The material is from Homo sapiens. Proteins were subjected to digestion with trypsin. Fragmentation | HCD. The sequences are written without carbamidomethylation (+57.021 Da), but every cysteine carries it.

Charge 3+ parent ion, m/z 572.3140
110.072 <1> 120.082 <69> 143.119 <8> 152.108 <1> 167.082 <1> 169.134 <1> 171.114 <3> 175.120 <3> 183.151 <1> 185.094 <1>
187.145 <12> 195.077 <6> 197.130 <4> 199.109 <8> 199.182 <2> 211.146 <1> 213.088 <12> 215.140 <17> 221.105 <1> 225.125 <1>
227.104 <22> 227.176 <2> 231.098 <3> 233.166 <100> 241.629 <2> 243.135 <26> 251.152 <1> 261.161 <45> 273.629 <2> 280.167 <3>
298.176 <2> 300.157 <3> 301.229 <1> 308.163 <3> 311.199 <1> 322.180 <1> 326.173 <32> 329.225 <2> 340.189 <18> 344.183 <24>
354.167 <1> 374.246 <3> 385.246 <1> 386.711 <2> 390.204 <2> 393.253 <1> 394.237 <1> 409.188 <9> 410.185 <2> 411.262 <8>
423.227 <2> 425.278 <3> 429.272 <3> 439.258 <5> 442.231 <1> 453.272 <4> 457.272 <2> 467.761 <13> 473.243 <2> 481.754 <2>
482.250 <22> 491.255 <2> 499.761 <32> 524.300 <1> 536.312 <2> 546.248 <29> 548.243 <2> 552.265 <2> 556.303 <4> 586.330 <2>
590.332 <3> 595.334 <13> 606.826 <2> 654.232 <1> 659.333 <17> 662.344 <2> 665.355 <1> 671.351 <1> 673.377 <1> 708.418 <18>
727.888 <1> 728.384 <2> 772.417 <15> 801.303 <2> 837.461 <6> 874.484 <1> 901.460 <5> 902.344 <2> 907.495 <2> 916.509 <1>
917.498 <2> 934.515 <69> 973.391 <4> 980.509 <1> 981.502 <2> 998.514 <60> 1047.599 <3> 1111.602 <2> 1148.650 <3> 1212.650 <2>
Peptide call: LFLETLPELLHM(+15.99)SR, probability 99%
Modified residues: oxidation on M12 | Monoisotopic mass: 1713.9124 Da | Error: +4.5 ppm | Matched intensity: 89% | Cleavages seen: 11 of 13 | Measured neutral mass: 1713.920 Da | Residues the ladder does not order: L1-F2, M12-S13
Fragment annotation: 233.166 a2 | 934.515 y8-CH4SO | 120.082 imm(F) | 998.514 y8 | 261.161 b2 | 326.173 LET-H2O internal | 499.761 y8++ | 546.248 y4 | 243.135 LE internal | 344.183 LET internal | 482.250 y4-CH4SO | 227.104 PE internal | 708.418 y6-CH4SO | 340.189 LPE internal | 215.140 TL internal | 659.333 y5 | 772.417 y6 | 595.334 y5-CH4SO | 467.761 y8-CH4SO++ | 187.145 TL-CO internal | 213.088 ET-H2O internal | 409.188 y3 | 199.109 PE-CO internal | 837.461 y7-CH4SO | 901.460 y7 | 453.272 LPEL internal | 197.130 TL-H2O internal | 556.303 y9++ | 590.332 PELLH internal | 175.120 y1 | 374.246 b3 | 1148.650 y10-CH4SO | 231.098 ET internal | 1047.599 y9-CH4SO | 386.711 y6++ | 1111.602 y9 | 390.204 FLE internal | 606.826 y10++ | 1212.650 y10 | 273.629 y4++ | 662.344 y11-H2O++ | 586.330 b5-H2O | 728.384 y12++ iso1 | 227.176 LL internal | 199.182 LL-CO internal | 241.629 y4-CH4SO++ | 491.255 FLET internal | 211.146 LP internal | 980.509 y8-H2O | 727.888 y12++ | 442.231 y7-H2O++ | 671.351 y11++ | 322.180 LPE-H2O internal | 225.125 LE-H2O internal | 183.151 LP-CO internal | 524.300 y9-CH4SO++ | 110.072 imm(H) | 251.152 LH internal